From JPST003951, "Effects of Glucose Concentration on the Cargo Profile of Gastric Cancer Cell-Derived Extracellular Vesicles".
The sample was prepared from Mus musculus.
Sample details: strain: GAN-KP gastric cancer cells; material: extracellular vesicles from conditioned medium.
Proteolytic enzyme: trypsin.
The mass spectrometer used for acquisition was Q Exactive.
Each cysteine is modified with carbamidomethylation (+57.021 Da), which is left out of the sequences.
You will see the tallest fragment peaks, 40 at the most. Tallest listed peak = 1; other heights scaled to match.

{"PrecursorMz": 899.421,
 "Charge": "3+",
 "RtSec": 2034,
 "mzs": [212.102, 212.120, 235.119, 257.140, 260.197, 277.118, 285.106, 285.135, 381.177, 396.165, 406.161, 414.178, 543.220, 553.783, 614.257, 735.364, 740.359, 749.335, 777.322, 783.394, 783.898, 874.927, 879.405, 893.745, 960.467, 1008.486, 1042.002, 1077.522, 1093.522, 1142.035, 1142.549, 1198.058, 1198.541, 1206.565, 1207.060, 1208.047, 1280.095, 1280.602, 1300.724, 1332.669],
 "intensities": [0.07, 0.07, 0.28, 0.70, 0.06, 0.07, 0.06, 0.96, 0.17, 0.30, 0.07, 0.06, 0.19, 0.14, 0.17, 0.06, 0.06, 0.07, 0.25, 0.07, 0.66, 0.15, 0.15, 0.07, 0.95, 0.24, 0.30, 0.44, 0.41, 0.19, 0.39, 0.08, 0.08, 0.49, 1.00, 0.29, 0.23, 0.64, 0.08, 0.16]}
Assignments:
212.102 → int. PN
257.140 → a2
277.118 → int. FE
285.135 → b2
396.165 → b3-H2O
406.161 → int. FEE
414.178 → b3
543.220 → b4
553.783 → y9 2+
614.257 → b5
777.322 → b6
879.405 → y7
893.745 → p-NH3 3+
960.467 → y16 2+
1042.002 → y17 2+
1077.522 → y18 2+
1142.035 → y19 2+
1198.058 → y20-NH3 2+
1206.565 → y20 2+
1207.060 → y20 2+ isotope
1280.095 → y21 2+
1280.602 → y21 2+ isotope
Best hit: HFEEAYPNCTVLEARPCYNVAR
Probability: 0.90
Share of listed intensity explained: 69%; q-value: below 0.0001; Taxon: Mus musculus; Stretches of unproven order: P7-E13, A14-R15, P16-R22